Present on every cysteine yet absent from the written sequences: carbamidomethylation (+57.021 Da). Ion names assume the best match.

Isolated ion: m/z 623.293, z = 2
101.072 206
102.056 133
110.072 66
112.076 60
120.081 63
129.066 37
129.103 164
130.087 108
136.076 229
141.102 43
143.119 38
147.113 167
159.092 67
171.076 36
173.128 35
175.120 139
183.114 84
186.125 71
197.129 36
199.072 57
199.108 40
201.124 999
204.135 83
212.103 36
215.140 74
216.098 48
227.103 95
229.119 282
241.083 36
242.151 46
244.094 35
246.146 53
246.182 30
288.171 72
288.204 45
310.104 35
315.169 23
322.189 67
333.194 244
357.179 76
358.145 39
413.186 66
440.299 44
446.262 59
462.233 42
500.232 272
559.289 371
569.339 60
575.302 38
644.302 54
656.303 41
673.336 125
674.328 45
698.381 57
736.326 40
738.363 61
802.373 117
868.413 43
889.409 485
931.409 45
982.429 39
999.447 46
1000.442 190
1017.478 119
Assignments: 147.11 is y1 +K, 333.19 is y2 +W, 462.23 is y3 +E, 559.29 is y4 +P, 673.34 is y5 +N, 802.37 is y6 +E, 889.41 is y7 +S, 1017.48 is y8 +Q, 229.12 is b2 +DL, 357.18 is b3 +Q, 129.10 is y1-H2O, 130.09 is y1-NH3, 656.30 is y5-NH3, 999.45 is y8-H2O, 1000.44 is y8-NH3, 500.23 is y8-H2O++, 201.12 is a2, 199.11 is int. PE-CO, 212.10 is int. NP, 216.10 is int. QS, 227.10 is int. PE, 242.15 is int. LQ, 244.09 is int. EN, 413.19 is int. PEW, 101.07 is imm Q, 102.06 is imm E, 159.09 is imm W
Top candidate: DLQSENPEWK
Confidence: 99%
Modified residues: none
Elemental formula: C54H80N14O20
Monoisotopic mass: 1244.5673 Da
Intensity explained: 68%
Cleavages seen: 8 of 9
Taxon: Homo sapiens
Residues whose order the peaks leave open: D1-L2

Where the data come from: Derived from Homo sapiens. The sample: material: colorectal tissue, microdissected cells (FFPE); clinical group: adenoma. The digestion used trypsin. Fragmentation = HCD.